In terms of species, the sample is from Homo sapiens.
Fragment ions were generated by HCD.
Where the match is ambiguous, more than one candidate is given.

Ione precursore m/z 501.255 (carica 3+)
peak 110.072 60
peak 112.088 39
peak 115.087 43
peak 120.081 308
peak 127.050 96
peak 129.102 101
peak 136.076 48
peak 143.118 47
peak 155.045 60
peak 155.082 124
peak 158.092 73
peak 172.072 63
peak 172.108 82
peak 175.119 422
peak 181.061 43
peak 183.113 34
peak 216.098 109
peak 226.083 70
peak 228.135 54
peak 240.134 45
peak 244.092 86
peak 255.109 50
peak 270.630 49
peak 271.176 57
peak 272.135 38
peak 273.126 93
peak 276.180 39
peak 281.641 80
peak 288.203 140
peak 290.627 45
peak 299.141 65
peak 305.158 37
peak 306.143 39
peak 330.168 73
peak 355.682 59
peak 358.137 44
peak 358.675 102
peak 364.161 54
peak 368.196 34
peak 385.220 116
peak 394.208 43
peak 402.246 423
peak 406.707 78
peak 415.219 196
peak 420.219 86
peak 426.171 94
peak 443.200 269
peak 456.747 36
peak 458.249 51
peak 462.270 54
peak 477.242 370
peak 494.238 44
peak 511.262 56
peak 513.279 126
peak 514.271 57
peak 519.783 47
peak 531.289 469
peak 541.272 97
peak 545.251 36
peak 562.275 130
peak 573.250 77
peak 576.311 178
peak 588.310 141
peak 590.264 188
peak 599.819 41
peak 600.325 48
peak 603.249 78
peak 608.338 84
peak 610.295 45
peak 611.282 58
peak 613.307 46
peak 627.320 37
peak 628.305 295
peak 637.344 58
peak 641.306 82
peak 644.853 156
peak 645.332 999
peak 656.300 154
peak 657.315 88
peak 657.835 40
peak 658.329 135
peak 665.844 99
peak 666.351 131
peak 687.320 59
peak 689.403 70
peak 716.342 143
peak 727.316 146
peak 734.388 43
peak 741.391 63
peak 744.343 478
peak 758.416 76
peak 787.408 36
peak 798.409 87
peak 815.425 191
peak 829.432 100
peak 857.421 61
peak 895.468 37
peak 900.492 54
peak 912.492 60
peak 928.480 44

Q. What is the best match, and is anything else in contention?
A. GNDRFPGLNENLR - 99%

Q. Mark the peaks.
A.
112.09 → immonium R-NH3
120.08 → immonium F
155.05 → b2-NH3
155.08 → int(PG)
158.09 → y1-NH3
172.07 → b2
175.12 → y1
216.10 → int(NE-CO)
226.08 → int(NE-H2O)
228.14 → int(LN)
244.09 → int(NE)
271.18 → y2-NH3
272.14 → int(DR)
288.20 → y2
358.14 → int(NEN)
364.16 → b7-NH3++
385.22 → y3-NH3
402.25 → y3
426.17 → b4-NH3
443.20 → b4
456.75 → y8++
458.25 → int(RFPG)
513.28 → y4-H2O
531.29 → y4
562.28 → a5
590.26 → b5
599.82 → y10-NH3++
600.33 → y10-NH3++ 13C
608.34 → y10++
627.32 → y5-H2O
628.31 → y5-NH3
645.33 → y5
665.84 → y11++
666.35 → y11++ 13C
687.32 → b6
727.32 → b7-NH3
741.39 → y6-NH3
744.34 → b7
758.42 → y6
798.41 → y7-NH3
829.43 → a8
857.42 → b8
895.47 → y8-NH3
912.49 → y8

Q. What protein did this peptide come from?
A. Dedicator of cytokinesis protein 8 (DOCK8, Q8NF50), residues 1385 to 1397.